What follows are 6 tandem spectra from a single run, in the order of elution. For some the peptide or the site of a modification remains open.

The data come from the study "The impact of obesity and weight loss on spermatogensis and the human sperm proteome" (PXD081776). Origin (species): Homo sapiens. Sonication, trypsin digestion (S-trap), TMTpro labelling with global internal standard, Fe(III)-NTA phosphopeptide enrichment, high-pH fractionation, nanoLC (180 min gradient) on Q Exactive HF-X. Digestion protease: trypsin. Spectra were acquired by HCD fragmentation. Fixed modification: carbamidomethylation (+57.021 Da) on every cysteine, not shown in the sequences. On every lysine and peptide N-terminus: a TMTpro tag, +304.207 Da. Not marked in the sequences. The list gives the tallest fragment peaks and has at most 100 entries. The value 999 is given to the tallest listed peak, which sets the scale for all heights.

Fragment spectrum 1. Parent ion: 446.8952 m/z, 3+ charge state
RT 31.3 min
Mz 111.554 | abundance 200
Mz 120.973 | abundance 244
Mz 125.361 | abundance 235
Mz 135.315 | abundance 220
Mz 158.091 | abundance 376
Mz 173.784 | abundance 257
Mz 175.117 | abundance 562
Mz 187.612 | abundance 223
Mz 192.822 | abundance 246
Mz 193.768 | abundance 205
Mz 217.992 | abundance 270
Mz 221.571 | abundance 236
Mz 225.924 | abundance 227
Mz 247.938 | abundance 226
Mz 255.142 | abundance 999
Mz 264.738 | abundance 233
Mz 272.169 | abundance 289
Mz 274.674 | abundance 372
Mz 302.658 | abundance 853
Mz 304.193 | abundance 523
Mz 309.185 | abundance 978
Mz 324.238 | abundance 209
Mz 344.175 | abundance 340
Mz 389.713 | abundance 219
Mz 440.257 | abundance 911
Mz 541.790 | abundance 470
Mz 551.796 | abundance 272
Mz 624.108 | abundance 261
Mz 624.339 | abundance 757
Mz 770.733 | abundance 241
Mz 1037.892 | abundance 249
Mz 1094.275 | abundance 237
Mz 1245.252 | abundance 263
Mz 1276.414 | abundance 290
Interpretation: SRS[+79.9663]PSPAPR
Estimated confidence: 99%
Also possible: none close
Chemical formula: C47[13C]7H93N16[15N]2O19P
Theoretical neutral mass: 1337.6778 Da
Error: -10.4 ppm
Order not shown by the fragments: S1-R2, P4-S5, P6-A7
Fragment assignments:
* 158.09 = y1-NH3
* 175.12 = y1
* 255.14 = y2-NH3
* 272.17 = y2
* 274.67 = b2 2+
* 309.19 = b3-H3PO4 2+
* 440.26 = y4
* 624.34 = y6

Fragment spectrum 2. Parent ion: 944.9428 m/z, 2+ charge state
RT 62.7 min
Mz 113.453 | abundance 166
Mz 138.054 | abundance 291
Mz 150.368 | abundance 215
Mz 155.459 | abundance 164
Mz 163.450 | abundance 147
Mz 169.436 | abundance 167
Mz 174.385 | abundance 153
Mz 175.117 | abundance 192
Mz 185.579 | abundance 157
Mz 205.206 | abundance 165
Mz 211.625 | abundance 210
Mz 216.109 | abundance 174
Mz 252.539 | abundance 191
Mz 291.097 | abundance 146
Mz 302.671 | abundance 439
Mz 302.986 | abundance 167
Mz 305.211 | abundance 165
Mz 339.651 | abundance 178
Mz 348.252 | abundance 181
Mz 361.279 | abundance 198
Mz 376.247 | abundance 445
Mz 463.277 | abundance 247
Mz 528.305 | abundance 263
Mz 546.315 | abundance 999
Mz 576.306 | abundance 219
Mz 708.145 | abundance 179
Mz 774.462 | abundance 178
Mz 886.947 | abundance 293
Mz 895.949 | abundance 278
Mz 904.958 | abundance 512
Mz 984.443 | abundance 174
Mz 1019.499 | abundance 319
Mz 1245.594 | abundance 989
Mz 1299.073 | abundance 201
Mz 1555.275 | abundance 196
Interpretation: AST[+79.9663]PEVQSEQSSVR
Estimated confidence: 90%
Also possible: none close
Chemical formula: C68[13C]7H127N20[15N]2O32P
Theoretical neutral mass: 1887.8900 Da
Error: -10.0 ppm
Order not shown by the fragments: P4-E5, V6-E9, Q10-V13
Fragment assignments:
* 175.12 = y1
* 305.21 = cleaved tag
* 348.25 = a1
* 376.25 = b1
* 463.28 = b2
* 546.32 = b3-H3PO4
* 576.31 = y5
* 895.95 = precursor-H3PO4 2+
* 1019.50 = y9
* 1245.59 = y11

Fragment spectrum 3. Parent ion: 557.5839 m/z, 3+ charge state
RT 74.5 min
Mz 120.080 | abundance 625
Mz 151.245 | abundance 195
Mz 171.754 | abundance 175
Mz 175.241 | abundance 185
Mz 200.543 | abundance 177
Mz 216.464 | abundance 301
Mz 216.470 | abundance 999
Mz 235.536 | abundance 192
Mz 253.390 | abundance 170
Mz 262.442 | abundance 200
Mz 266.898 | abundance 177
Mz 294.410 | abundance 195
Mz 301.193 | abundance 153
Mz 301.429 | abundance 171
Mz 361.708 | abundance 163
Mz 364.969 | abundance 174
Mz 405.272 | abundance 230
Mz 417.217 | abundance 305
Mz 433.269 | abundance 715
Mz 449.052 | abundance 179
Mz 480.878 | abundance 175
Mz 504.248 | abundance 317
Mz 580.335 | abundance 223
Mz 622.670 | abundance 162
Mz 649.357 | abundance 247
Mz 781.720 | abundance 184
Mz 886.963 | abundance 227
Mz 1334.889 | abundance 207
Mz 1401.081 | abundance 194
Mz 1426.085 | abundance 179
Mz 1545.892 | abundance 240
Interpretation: GAFS[+79.9663]SVSM[+15.9949]SGGAGR
Estimated confidence: 45%
Also possible: GAFSS[+79.9663]VSM[+15.9949]SGGAGR (20%); GAFSSVS[+79.9663]M[+15.9949]SGGAGR (20%)
Fragment assignments (top candidate):
* 120.08 = imm F
* 405.27 = a2
* 417.22 = y5
* 433.27 = b2
* 504.25 = y6
* 580.34 = b3
* 649.36 = b4-H3PO4

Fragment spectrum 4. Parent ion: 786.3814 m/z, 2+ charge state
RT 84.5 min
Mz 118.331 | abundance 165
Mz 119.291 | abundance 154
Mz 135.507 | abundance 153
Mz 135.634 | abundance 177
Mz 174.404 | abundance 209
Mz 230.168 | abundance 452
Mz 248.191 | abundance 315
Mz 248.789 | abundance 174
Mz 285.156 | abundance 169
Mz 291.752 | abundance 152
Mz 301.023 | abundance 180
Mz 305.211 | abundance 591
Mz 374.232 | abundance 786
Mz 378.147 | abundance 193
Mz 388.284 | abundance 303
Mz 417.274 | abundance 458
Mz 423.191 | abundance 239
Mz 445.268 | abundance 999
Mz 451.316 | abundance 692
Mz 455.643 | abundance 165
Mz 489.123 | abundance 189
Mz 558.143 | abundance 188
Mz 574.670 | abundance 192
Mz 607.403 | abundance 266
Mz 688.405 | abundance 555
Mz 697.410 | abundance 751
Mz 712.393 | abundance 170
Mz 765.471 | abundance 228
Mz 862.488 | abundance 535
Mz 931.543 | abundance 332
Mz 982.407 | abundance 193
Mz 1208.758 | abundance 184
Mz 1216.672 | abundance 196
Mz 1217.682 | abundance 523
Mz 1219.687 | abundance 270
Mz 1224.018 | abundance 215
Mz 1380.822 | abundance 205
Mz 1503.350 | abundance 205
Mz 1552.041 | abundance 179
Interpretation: S[+79.9663]APS[+79.9663]TGGVK
Estimated confidence: 90%
Also possible: S[+79.9663]APST[+79.9663]GGVK (5%)
Chemical formula: C49[13C]14H110N12[15N]4O25P2
Theoretical neutral mass: 1570.7654 Da
Error: -10.9 ppm
Order not shown by the fragments: S1-S4, T5-G6, G7-V8
Fragment assignments (top candidate):
* 374.23 = y5-H2O 2+
* 445.27 = b2-H3PO4
* 451.32 = y1
* 607.40 = y3
* 765.47 = y5
* 931.54 = y7-H3PO4

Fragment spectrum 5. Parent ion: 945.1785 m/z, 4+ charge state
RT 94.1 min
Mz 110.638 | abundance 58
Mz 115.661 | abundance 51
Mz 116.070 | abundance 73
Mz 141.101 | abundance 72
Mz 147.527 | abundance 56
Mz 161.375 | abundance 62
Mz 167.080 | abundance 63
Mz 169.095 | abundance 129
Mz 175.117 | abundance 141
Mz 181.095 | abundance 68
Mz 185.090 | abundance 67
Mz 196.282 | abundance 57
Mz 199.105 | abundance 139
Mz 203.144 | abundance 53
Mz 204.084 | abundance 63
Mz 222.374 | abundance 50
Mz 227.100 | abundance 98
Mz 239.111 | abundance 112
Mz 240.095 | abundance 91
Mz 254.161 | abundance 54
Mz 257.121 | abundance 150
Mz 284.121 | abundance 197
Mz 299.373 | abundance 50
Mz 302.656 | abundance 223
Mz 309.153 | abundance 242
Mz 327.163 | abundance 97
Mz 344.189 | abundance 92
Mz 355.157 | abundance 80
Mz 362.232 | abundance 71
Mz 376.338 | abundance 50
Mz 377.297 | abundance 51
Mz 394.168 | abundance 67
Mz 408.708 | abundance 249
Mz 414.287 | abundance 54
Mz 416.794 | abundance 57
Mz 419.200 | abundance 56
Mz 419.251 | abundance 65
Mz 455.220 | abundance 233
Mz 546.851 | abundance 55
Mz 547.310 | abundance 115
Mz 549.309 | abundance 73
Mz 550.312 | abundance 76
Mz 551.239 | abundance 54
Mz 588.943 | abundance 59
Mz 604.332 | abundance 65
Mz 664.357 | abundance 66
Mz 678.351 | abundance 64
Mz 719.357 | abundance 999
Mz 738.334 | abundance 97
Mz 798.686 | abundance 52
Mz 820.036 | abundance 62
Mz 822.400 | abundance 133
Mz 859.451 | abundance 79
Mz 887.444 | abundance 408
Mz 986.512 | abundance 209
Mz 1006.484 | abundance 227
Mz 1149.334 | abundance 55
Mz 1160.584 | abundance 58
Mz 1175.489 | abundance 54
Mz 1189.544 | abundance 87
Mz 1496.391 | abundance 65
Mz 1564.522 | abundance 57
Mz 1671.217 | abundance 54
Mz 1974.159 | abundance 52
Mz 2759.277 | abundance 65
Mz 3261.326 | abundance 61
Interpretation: GGQGDPAVPTQQPADPSTPEQQNS[+79.9663]PSGSEQFVR
Estimated confidence: 85%
Also possible: none close
Chemical formula: C149[13C]7H243N44[15N]2O61P
Theoretical neutral mass: 3776.7240 Da
Error: -10.3 ppm
Order not shown by the fragments: P6-A7, P9-S24, G27-S28, Q30-V32
Fragment assignments:
* 141.10 = int PA-CO
* 167.08 = int PS-H2O
* 169.10 = int PA
* 175.12 = y1
* 181.10 = int PT-H2O
* 185.09 = int PS
* 199.11 = int PT
* 227.10 = int PE
* 257.12 = int QQ
* 284.12 = int DPA
* 309.15 = int PTQ-H2O
* 327.16 = int PTQ
* 355.16 = int PEQ
* 362.23 = b1
* 419.25 = b2
* 455.22 = y8 2+
* 547.31 = b3
* 549.31 = y4
* 604.33 = b4
* 678.35 = y5
* 719.36 = b5
* 822.40 = y7
* 859.45 = a7
* 887.44 = b7
* 986.51 = b8
* 1006.48 = y9
* 1189.54 = y11-H3PO4
* 1671.22 = y31-H2O 2+

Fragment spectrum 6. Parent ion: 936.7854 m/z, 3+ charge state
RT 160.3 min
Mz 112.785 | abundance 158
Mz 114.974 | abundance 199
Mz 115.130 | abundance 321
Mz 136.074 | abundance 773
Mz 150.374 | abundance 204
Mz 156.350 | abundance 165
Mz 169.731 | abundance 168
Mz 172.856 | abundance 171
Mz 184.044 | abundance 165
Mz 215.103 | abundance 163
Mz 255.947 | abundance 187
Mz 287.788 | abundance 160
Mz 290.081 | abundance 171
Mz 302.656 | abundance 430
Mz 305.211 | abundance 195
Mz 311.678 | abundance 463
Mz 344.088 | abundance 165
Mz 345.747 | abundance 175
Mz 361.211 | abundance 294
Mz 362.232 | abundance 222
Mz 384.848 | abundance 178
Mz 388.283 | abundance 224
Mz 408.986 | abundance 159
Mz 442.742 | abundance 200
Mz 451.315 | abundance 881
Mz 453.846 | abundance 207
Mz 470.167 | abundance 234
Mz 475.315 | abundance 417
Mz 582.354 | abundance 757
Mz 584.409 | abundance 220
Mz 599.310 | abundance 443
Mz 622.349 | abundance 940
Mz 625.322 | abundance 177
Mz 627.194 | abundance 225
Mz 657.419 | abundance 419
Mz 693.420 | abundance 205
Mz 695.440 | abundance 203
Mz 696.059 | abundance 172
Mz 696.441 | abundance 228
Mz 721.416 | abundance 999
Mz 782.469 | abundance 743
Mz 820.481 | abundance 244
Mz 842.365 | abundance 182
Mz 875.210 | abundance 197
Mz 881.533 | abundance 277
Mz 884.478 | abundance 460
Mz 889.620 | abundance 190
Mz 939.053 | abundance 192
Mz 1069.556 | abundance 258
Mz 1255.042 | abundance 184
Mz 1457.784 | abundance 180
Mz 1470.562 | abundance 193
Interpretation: GLM[+15.9949]VYANQVAS[+79.9663]DMM[+15.9949]VSLMK
Estimated confidence: 60%
Also possible: GLM[+15.9949]VYANQVAS[+79.9663]DM[+15.9949]MVSLMK (40%)
Fragment assignments (top candidate):
* 136.07 = imm Y
* 305.21 = cleaved tag
* 362.23 = b1
* 451.32 = y1
* 475.32 = b2
* 582.35 = y2
* 622.35 = b3
* 657.42 = b4-CH4SO
* 693.42 = a4
* 695.44 = y3
* 721.42 = b4
* 782.47 = y4
* 820.48 = b5-CH4SO
* 881.53 = y5
* 884.48 = b5
* 1069.56 = b7